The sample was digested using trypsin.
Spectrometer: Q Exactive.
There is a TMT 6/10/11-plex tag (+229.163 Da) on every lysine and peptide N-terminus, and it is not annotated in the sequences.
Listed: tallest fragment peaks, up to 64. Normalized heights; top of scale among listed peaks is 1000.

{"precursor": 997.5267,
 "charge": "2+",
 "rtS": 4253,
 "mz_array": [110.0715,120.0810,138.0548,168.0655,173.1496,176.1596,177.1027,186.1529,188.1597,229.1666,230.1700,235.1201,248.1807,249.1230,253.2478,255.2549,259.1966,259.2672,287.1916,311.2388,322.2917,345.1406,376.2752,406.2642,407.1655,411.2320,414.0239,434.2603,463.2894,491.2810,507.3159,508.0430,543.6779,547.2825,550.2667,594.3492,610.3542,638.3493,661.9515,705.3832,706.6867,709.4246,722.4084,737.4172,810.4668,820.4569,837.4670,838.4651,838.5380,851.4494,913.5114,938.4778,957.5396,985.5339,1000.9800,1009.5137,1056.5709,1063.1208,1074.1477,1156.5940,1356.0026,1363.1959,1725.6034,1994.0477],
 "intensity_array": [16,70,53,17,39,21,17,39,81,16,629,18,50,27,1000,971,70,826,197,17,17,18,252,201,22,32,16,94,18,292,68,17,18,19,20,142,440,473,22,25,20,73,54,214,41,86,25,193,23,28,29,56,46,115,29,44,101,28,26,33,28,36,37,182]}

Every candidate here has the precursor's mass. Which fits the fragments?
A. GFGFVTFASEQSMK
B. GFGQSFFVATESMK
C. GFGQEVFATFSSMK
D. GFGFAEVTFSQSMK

Best fit: A

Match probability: 99%
Peak labels: [(376.2752, "y1 +K"), (507.3159, "y2 +M"), (594.3492, "y3 +S"), (722.4084, "y4 +Q"), (851.4494, "y5 +E"), (938.4778, "y6 +S"), (1009.5137, "y7 +A"), (1156.5940, "y8 +F"), (287.1916, "b1 +G"), (434.2603, "b2 +F"), (491.2810, "b3 +G"), (638.3493, "b4 +F"), (737.4172, "b5 +V"), (838.4651, "b6 +T"), (985.5339, "b7 +F"), (1056.5709, "b8 +A"), (705.3832, "y4-NH3"), (820.4569, "b6-H2O"), (259.1966, "a1"), (406.2642, "a2"), (463.2894, "a3"), (610.3542, "a4"), (709.4246, "a5"), (810.4668, "a6"), (957.5396, "a7"), (1994.0477, "precursor"), (345.1406, "internal SEQ"), (120.0810, "imm. F"), (230.1700, "cleaved tag")]